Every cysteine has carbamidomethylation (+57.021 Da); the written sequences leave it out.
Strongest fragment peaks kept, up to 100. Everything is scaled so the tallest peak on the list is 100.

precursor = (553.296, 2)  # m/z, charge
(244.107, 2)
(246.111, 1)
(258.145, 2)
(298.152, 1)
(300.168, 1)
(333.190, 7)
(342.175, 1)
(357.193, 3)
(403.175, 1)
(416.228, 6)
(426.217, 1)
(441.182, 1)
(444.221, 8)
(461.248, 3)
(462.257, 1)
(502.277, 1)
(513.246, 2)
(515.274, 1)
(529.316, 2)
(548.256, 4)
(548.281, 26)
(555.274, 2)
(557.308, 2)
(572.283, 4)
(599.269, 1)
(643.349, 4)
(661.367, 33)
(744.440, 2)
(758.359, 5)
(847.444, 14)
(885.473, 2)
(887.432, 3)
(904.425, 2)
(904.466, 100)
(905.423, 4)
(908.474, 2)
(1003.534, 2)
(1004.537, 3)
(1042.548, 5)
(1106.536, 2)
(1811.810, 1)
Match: TVGWISQWK at M+1, 0.90
Modifications: none; Matched intensity: 83%; Observed mass: 1104.577 Da (M+1 peak)
Ion assignments: {"244.107": "internal GW", "258.145": "b3", "300.168": "internal WI", "333.190": "y2", "357.193": "internal GWI", "416.228": "a4", "426.217": "b4-H2O", "444.221": "b4", "461.248": "y3", "502.277": "y8++", "529.316": "a5", "548.281": "y4", "557.308": "b5", "643.349": "y5-H2O", "661.367": "y5", "847.444": "y6", "887.432": "y7-NH3", "904.466": "y7", "1003.534": "y8", "1004.537": "y8 isotope"}

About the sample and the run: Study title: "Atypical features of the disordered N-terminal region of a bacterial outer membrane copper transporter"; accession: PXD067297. The sample derives from Caulobacter vibrioides NA1000. The sample: strain: NA1000; medium: PYE. Proteins were digested with trypsin. Note that the instrument was timsTOF Pro.